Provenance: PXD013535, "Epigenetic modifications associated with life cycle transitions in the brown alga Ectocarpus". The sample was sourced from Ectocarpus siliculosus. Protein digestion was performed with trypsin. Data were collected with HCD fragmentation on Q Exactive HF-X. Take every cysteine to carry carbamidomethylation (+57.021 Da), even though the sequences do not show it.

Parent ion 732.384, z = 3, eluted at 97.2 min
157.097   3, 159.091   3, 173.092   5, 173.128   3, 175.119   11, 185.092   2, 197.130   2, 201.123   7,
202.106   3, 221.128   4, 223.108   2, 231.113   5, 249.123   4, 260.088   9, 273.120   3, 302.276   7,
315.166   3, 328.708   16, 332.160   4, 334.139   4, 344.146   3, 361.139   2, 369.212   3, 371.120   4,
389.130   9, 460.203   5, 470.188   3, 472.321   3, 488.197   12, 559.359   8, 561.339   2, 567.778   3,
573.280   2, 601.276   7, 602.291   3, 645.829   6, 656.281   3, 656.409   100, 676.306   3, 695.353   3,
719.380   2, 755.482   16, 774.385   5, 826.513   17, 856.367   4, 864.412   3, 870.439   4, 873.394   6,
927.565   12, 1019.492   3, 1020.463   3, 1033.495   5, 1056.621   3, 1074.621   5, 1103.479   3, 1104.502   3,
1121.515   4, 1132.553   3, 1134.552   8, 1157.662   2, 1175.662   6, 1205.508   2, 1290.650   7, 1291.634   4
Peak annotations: y6 656.409; y8 826.513; y6^2 328.708; y7 755.482; y9 927.565; b5 488.197; y1 175.119; b4 389.130; b3 260.088; y5 559.359; b6 601.276; internal LS 201.123; b9 873.394; y11 1175.662; internal FT-H2O 231.113; a5 460.203; y10 1074.621; internal TA 173.092; b4-H2O 371.120; internal FT-CO 221.128; b11 1121.515; b9-NH3 856.367; internal FT 249.123; internal SNA 273.120; b5-H2O 470.188; internal LS-CO 173.128; internal LSN 315.166; y10-H2O 1056.621; b11-NH3 1104.502; internal PS-CO 157.097; internal DEV 344.146; y4 472.321; b10 1020.463; internal TAVP 369.212; y11-H2O 1157.662; internal PS 185.092; internal VP 197.130
Peptide matches:
- SGDEVLSNAFTFTAVPSAILR (confidence 99%)
Elemental formula: C98H155N25O32
Calculated mass: 2194.1270 Da
From protein: Aminotransferase (Esi_0172_0022, D7FMY1)
Protein positions: 123-143
Precursor neutral mass: 2194.130 Da
Residues whose order the peaks leave open: S1-D3, S7-A9, A18-L20